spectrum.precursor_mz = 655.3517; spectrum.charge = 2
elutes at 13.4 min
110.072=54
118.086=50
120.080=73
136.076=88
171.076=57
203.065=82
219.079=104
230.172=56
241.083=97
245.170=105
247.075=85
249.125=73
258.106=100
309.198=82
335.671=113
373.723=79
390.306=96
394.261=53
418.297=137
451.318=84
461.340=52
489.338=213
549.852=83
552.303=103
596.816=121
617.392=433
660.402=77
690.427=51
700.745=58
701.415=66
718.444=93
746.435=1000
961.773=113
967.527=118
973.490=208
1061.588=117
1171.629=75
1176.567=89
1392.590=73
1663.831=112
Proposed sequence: (tmtpro)-LAQELSDMV, 99%
Mods: a TMTpro tag on the N-terminus | Calculated monoisotopic mass: 1308.6920 Da | Share of listed intensity explained: 54% | Bonds covered: 6 of 8 | Protein: 1-phosphatidylinositol 4,5-bisphosphate phosphodiesterase delta-1 (PLCD1, P51178) | Residues: 488-496 | Species: Homo sapiens | Termini: one end was not made by the enzyme | Residues whose order the peaks leave open: L5-D7
Peak assignments:
b_4	746.435
b_3	617.392
b_2	489.338
b_1	418.297
b_7	1061.588
internal DM-CO	219.079
internal QE	258.106
a_1	390.306
a_4	718.444
internal DM	247.075
internal SD	203.065
y_2	249.125
a_2	461.340
y_1	118.086

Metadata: Sample organism: Homo sapiens. Experimental condition: run type: fraction series; material: spinal cord tissue; extract: high-pH reversed-phase peptide fraction; fraction: 60. Proteolysis: trypsin. Fragment spectra were generated by HCD and measured on Orbitrap Astral.